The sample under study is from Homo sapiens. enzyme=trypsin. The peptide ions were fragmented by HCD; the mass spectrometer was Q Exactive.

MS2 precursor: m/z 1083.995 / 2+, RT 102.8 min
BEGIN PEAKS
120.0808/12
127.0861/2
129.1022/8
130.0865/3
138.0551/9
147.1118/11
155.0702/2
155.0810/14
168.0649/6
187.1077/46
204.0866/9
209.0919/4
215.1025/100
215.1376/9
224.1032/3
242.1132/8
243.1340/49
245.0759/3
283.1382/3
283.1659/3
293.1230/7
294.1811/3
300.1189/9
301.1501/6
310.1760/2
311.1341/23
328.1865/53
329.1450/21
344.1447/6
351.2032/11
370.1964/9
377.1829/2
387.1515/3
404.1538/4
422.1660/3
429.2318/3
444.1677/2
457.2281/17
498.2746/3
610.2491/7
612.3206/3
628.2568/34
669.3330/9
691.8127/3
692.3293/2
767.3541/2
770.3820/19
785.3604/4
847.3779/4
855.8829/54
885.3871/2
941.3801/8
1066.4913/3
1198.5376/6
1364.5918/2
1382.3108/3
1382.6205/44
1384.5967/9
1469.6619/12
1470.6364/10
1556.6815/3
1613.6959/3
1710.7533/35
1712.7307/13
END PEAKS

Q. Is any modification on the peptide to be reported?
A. Modifications to report: none.

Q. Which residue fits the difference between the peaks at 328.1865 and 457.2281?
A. Difference 129.0416, in line with glutamate (E) (residue mass 129.0426).

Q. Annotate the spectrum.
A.
* 147.1118 = y1 +K
* 294.1811 = y2 +F
* 351.2032 = y3 +G
* 498.2746 = y4 +F
* 612.3206 = y5 +N
* 669.3330 = y6 +G
* 770.3820 = y7 +T
* 1198.5376 = y11
* 1382.6205 = y13 +PS
* 691.8127 = y13 2+
* 1469.6619 = y14 +S
* 1556.6815 = y15 +S
* 1613.6959 = y16 +G
* 1710.7533 = y17 +P
* 855.8829 = y17 2+
* 215.1025 = b2 +DV
* 328.1865 = b3 +L
* 457.2281 = b4 +E
* 785.3604 = b8
* 129.1022 = y1-H2O
* 130.0865 = y1-NH3
* 1066.4913 = y10-NH3
* 847.3779 = y17-NH3 2+
* 310.1760 = b3-H2O
* 767.3541 = b8-H2O
* 187.1077 = a2
* 429.2318 = a4
* 127.0861 = PG-CO internal
* 155.0810 = PG internal
* 215.1376 = LE-CO internal
* 224.1032 = PGS-H2O internal
* 242.1132 = PGS internal
* 243.1340 = LE internal
* 300.1189 = PSD internal
* 329.1450 = PGSS internal
* 387.1515 = SPSD internal
* 120.0808 = imm. F

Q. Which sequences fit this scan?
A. DVLEPGSSPSDPTDTGNFGFK
Confidence in the match: almost certain, 99%

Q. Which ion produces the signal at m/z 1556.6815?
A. m/z 1556.6815, ion y15, the last 15 residues (SSPSDPTDTGNFGFK), charge 1+.

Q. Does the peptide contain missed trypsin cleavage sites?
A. Zero missed sites.